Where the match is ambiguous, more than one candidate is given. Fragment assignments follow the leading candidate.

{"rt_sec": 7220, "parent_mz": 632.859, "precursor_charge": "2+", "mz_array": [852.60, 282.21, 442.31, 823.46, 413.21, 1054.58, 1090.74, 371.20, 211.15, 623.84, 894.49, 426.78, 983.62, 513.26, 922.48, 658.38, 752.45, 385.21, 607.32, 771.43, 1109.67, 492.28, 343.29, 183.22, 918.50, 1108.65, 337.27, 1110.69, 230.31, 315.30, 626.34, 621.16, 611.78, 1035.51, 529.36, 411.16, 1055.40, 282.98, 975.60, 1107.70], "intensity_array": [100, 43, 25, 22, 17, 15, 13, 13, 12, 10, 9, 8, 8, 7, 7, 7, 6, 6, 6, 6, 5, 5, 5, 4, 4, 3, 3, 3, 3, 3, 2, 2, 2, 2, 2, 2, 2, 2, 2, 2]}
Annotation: 607.32 -> y5, 823.46 -> y7, 922.48 -> y8, 343.29 -> b1, 442.31 -> b2, 529.36 -> b3, 658.38 -> b4, 771.43 -> b5, 918.50 -> b6, 975.60 -> b7, 1090.74 -> b8, 315.30 -> a1, 623.84 -> precursor-18^2
Best hit: (tmt)-LVSQ(deam)LFGDR
How sure: 99%
Competing matches: none close
Elemental formula: C54[13C]4H94N13[15N]O17
Calculated mass: 1263.7026 Da
Cleavages seen: 8 of 8
Precursor neutral mass: 1263.703 Da

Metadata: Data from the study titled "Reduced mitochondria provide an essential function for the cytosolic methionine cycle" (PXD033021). The specimen is from Paratrimastix pyriformis. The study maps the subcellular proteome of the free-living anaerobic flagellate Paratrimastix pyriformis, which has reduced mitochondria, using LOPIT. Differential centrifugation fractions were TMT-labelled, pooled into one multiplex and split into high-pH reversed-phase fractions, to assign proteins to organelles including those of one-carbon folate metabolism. Sample details: material: cells; tmt channels: differential centrifugation subcellular fractions (LOPIT). The digest was prepared with trypsin. Spectra were acquired by CID fragmentation; the instrument was Orbitrap Fusion. Fragment tolerance: 0.5 m/z.